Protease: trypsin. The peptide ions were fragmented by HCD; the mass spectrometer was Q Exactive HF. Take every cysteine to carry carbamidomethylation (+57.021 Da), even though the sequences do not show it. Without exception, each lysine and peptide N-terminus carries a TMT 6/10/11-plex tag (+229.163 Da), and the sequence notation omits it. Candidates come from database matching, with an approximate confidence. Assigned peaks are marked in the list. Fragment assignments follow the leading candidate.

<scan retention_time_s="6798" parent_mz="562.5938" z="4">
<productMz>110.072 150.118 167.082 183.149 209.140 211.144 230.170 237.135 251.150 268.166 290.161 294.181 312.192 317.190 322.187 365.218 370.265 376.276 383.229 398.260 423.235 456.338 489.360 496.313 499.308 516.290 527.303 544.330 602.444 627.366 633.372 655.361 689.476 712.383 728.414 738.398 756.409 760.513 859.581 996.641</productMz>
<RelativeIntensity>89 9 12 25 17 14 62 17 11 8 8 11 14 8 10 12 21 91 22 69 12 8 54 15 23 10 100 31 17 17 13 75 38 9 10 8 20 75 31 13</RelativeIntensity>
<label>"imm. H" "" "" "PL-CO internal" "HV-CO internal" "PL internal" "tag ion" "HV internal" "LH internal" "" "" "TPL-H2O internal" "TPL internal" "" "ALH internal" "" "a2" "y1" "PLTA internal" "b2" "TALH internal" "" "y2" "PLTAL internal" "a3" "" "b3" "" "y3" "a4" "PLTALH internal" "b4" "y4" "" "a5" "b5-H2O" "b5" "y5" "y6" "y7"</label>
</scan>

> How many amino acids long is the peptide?
17 residues.

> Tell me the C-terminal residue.
Residue: lysine (K).

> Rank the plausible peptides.
PAEQTPLTALHVASLIK 99%

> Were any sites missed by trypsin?
No missed cleavages.